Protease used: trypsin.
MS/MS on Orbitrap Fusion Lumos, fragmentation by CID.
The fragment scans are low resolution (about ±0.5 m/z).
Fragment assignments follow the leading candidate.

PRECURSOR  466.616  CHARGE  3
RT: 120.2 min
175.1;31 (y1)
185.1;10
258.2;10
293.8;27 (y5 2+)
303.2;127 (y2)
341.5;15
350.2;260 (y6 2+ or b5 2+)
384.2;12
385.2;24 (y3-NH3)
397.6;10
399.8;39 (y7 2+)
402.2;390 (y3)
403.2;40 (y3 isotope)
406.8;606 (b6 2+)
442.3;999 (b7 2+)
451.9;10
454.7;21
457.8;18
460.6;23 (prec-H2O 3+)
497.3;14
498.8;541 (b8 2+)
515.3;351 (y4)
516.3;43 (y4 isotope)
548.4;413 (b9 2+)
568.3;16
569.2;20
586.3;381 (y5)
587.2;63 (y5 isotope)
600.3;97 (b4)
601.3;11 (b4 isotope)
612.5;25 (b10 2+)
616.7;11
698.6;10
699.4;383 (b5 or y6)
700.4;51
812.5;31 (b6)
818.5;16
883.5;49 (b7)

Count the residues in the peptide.
The peptide is 11 residues long.

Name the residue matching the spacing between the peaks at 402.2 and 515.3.
Between the peaks lies a gap of 113.1, matching leucine or isoleucine (L/I), for which the residue mass is 113.1.

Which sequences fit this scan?
[TMT6plex]-SPGEVLALVQR (prob. 0.99)

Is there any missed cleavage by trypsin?
No.